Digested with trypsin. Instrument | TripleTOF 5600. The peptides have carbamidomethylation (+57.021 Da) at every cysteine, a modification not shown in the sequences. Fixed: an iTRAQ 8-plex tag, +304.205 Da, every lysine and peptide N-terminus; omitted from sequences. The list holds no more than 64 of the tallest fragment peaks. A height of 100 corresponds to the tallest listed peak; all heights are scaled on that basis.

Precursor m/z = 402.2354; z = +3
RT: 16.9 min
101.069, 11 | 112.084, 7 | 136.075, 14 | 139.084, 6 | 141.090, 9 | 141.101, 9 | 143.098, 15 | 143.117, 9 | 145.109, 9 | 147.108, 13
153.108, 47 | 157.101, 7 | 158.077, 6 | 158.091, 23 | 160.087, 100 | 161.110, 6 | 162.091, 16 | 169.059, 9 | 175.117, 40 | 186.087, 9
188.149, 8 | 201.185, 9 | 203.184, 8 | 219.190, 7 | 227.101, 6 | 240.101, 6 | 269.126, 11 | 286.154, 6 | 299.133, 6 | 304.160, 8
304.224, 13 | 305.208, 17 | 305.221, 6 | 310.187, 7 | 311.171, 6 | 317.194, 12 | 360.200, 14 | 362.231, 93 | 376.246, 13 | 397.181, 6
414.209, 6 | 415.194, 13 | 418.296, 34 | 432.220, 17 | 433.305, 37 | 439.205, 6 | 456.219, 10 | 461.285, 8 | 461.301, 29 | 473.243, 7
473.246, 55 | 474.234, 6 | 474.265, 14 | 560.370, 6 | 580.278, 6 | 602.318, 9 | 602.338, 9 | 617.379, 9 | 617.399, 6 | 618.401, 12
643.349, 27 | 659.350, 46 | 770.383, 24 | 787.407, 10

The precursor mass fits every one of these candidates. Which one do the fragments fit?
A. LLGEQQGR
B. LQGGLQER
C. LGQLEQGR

(B)

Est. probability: 0.99
Assignments:
  101.07 immonium Q
  158.09 y1-NH3+
  175.12 y1+
  286.15 y2-H2O+
  304.16 y2+
  414.21 y3-H2O+
  415.19 y3-NH3+
  418.30 b1+
  432.22 y3+
  602.32 y5+
  659.35 y6+
  770.38 y7-NH3+
  787.41 y7+